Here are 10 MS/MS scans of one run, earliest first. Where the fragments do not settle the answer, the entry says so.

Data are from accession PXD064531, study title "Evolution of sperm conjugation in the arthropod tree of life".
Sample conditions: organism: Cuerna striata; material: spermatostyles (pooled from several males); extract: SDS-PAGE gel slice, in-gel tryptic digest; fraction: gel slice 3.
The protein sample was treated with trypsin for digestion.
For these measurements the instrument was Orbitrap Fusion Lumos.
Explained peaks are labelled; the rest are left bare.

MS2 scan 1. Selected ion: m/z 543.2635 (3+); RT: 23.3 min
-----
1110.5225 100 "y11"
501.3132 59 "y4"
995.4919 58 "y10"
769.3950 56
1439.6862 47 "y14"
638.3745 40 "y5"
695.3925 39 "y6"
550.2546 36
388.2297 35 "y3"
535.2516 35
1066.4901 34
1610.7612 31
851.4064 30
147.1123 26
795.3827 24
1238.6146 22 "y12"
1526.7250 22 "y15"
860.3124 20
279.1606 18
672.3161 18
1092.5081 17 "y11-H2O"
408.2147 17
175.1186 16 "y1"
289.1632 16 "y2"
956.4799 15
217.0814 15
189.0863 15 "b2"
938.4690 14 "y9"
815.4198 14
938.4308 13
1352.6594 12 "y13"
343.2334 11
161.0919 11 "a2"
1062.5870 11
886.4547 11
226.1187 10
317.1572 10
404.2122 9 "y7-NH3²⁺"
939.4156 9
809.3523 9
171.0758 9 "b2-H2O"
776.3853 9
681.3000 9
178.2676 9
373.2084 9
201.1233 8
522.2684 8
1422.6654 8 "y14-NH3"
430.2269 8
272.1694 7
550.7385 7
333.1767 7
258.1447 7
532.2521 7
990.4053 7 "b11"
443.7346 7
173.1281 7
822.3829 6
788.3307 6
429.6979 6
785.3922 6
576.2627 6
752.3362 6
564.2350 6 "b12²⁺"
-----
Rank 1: TSSNKN[+0.9840]GGGEGHLVNR, probability 0.98
Elemental formula: C64H106N24O26

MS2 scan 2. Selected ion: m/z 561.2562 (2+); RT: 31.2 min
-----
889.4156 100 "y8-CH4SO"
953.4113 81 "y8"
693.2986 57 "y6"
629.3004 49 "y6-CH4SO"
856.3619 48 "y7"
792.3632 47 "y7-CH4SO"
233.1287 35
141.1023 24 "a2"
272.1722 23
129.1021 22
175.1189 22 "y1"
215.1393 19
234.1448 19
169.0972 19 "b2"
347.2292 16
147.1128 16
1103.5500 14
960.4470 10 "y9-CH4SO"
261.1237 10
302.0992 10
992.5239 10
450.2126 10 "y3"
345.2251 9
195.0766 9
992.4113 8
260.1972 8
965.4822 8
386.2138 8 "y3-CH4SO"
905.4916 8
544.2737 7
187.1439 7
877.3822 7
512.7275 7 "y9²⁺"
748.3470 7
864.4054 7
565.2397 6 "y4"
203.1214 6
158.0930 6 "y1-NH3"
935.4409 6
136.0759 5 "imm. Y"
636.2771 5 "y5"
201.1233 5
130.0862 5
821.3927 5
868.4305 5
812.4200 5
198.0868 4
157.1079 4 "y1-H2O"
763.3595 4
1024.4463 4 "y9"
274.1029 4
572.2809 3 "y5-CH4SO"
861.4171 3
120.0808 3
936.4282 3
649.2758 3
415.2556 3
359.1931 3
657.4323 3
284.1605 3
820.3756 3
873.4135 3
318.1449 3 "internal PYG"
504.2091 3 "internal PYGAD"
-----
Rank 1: PAPYGADQM[+15.9949]R, probability 0.99
Elemental formula: C47H72N14O16S

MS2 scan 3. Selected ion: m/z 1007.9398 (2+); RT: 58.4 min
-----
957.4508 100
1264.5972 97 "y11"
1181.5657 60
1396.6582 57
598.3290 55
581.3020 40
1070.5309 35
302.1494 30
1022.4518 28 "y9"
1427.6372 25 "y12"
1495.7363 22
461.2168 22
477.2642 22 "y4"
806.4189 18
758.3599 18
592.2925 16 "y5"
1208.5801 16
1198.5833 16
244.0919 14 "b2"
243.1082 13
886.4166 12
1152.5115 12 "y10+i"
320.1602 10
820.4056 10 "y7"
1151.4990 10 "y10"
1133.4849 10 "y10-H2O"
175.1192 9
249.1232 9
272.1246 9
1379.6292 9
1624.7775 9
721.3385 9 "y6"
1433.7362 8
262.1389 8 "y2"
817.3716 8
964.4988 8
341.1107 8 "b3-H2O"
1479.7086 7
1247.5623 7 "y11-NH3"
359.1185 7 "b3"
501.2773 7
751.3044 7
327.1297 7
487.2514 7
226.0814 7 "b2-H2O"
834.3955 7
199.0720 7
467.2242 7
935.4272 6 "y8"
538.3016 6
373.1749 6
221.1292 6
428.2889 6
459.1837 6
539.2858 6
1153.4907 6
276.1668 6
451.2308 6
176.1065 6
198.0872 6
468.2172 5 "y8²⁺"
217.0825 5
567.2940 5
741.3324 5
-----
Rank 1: N[+0.9840]QDTQYLESDVEDSKDK, probability 0.60 or NQ[+0.9840]DTQYLESDVEDSKDK, probability 0.15 or NQDTQ[+0.9840]YLESDVEDSKDK, probability 0.15
Too few site-determining ions to place the modification firmly.

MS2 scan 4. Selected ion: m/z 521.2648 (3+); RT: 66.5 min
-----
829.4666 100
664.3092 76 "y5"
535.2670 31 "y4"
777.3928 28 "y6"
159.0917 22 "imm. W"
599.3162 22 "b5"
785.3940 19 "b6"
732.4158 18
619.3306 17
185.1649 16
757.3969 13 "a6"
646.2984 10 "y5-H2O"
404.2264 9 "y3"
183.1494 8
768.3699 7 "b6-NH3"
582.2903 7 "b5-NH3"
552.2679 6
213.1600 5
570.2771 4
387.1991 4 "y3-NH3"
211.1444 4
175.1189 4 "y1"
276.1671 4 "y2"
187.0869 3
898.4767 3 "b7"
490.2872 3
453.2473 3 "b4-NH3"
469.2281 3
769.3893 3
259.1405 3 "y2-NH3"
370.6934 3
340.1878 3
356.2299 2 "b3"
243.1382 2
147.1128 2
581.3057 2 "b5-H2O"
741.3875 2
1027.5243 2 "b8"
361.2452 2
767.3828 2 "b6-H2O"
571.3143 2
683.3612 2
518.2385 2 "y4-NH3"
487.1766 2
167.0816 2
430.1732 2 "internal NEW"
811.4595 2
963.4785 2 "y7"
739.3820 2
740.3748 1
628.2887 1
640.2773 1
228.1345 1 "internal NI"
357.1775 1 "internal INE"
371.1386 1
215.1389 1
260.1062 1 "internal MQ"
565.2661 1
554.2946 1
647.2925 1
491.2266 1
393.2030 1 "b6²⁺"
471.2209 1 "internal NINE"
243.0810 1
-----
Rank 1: KNINEWIQ[+0.9840]MQTR, probability 0.99
Elemental formula: C67H108N20O21S

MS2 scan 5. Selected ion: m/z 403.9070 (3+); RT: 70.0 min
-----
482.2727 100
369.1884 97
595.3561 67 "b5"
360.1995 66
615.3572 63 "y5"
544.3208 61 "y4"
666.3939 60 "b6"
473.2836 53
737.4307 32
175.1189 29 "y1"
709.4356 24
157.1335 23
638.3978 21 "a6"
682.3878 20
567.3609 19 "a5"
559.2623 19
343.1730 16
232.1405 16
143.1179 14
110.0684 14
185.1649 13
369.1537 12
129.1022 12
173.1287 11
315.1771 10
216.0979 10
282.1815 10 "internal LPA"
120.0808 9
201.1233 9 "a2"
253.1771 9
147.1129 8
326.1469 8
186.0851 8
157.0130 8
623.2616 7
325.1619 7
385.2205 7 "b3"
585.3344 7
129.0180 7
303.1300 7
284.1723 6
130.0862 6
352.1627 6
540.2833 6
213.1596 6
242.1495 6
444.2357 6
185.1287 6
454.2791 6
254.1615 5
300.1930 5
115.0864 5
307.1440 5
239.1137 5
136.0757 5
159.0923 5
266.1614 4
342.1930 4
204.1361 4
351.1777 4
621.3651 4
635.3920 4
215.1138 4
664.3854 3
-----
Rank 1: D[+14.0157]VRLPAQLQR, probability 0.50 or DVR[+14.0157]LPAQLQR, probability 0.40
Too few site-determining ions to place the modification firmly.

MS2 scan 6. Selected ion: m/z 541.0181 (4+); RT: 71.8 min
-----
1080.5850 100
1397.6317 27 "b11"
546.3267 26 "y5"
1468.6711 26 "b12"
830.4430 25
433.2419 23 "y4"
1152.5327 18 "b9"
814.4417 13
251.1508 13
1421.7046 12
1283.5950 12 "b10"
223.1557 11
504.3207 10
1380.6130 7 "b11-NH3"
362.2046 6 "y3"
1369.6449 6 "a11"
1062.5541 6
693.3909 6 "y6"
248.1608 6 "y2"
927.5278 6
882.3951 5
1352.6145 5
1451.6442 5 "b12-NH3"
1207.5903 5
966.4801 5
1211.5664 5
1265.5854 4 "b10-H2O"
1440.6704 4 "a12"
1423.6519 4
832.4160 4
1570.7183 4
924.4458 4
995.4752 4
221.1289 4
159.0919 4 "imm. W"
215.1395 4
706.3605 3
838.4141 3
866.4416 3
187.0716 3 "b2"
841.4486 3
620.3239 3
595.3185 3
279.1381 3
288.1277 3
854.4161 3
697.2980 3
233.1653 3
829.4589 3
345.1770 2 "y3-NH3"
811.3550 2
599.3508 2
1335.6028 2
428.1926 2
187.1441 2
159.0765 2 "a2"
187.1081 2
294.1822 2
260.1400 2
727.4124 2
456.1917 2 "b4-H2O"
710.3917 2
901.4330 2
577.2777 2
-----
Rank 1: GETWLKEH[+57.0215]NMNAFLANTK, probability 0.30 or GETWLK[+57.0215]EHNMNAFLANTK, probability 0.30 or GETWLKE[+57.0215]HNMNAFLANTK, probability 0.05 or [+57.0215]-GETWLKEHNMNAFLANTK, probability 0.05
Too few site-determining ions to place the modification firmly.

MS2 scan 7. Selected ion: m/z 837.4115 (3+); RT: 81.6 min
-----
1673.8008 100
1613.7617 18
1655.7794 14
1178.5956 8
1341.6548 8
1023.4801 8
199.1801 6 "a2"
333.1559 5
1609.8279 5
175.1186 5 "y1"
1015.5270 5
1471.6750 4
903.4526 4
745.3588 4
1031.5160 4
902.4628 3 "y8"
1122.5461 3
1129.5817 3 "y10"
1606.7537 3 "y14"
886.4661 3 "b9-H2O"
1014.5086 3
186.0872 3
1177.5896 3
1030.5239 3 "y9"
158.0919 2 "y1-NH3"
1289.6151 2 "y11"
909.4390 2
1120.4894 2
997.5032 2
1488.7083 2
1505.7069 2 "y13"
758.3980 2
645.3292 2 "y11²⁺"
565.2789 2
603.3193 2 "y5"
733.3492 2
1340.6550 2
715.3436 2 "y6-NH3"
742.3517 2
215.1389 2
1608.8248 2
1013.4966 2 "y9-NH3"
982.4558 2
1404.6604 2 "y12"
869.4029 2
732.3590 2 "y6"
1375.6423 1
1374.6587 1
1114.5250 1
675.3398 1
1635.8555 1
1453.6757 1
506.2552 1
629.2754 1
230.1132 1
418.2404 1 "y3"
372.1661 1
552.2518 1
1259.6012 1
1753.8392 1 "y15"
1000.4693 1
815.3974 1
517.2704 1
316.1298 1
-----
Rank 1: LIGDSSLAFTTN[+0.9840]C[+57.0215]VQGIEANKDR, probability 0.98
Elemental formula: C105H172N30O39S

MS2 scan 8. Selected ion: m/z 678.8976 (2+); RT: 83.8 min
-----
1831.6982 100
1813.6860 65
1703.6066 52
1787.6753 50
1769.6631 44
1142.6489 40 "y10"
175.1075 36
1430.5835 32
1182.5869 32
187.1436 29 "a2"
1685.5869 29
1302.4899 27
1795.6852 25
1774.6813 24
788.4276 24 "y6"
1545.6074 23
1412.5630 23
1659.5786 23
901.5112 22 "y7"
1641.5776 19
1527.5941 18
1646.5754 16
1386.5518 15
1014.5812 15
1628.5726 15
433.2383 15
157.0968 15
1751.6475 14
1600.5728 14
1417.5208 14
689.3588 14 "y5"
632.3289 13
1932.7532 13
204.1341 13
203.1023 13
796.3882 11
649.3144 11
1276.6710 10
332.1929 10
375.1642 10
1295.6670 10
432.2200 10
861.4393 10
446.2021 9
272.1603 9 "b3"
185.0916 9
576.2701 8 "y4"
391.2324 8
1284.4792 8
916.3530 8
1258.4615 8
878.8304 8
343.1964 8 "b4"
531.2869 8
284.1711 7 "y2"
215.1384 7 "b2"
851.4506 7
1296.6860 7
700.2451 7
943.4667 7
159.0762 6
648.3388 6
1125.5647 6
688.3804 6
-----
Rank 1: TLGALIVLYEHK, probability 0.98
Elemental formula: C64H105N15O17 | Cleavage: one end was not made by the enzyme

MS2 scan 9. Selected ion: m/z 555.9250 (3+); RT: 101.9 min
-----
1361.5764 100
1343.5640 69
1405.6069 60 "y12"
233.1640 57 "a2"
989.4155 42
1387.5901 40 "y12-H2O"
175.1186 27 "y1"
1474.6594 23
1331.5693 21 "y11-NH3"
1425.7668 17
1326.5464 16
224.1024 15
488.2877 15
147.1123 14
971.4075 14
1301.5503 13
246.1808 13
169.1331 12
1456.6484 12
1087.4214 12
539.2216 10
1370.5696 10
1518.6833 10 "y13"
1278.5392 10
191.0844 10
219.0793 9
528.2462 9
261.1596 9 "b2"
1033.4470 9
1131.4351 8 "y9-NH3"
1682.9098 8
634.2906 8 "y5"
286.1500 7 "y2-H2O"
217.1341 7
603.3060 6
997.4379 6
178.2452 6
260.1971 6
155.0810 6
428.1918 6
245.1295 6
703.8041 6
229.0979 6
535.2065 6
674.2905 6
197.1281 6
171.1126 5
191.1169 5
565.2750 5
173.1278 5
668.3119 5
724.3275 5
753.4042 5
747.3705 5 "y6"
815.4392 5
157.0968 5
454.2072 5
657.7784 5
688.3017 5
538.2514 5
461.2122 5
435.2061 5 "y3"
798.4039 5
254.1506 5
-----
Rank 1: FIGLSDFTIAQMER and a calcium ion in place of two protons (+37.947 Da), position not fixed by the fragments, probability 0.40

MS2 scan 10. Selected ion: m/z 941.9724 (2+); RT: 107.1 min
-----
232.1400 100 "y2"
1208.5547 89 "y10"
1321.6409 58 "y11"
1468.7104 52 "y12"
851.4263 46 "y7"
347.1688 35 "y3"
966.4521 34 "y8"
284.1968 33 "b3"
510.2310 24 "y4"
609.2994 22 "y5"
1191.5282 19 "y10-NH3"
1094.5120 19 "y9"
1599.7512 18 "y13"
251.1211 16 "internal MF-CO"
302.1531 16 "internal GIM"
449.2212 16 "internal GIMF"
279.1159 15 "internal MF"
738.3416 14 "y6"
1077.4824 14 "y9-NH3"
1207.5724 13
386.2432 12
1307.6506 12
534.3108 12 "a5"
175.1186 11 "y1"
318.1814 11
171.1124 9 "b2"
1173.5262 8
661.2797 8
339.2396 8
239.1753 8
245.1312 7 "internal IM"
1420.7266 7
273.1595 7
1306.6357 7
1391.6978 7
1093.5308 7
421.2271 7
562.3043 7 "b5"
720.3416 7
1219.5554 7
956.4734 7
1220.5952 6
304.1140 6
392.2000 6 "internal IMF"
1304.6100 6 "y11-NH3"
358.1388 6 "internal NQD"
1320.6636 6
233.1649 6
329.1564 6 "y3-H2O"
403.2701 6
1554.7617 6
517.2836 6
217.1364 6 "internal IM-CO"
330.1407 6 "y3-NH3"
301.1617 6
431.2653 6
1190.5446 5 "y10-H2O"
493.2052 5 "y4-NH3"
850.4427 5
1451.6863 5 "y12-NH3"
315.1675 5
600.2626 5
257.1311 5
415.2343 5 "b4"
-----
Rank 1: LGIMFINQDLEVYN[+0.9840]GR, probability 0.99
Elemental formula: C84H131N21O26S